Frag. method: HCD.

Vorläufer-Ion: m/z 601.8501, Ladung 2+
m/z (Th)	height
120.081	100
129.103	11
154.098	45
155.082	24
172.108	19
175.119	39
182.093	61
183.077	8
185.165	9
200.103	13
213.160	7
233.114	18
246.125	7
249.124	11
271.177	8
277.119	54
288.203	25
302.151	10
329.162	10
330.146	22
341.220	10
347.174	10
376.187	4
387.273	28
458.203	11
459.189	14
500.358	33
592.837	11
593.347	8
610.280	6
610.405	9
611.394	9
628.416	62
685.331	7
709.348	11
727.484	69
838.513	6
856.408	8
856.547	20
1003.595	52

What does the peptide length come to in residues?
The peptide has 10 residues.

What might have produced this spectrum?
QAFEVQLVLR (99%)

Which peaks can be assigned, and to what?
mz,ion
120.081,imm(F)
172.108,a2
175.119,y1
182.093,b2-H2O
183.077,b2-NH3
185.165,int. LV-CO
200.103,b2
213.160,int. LV
249.124,int. FE-CO
271.177,y2-NH3
277.119,int. FE
288.203,y2
329.162,b3-H2O
330.146,b3-NH3
341.220,int. VQL
347.174,b3
376.187,int. FEV
387.273,y3
458.203,b4-H2O
459.189,b4-NH3
500.358,y4
611.394,y5-NH3
628.416,y5
685.331,b6-H2O
727.484,y6
838.513,y7-H2O
1003.595,y8

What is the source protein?
Poly(A)-specific ribonuclease PNLDC1 (PNLDC1, Q8NA58), residues 179 to 188.

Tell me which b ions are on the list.
b2 and b3.

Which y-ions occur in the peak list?
y1, y2, y3, y4, y5, y6 and y8.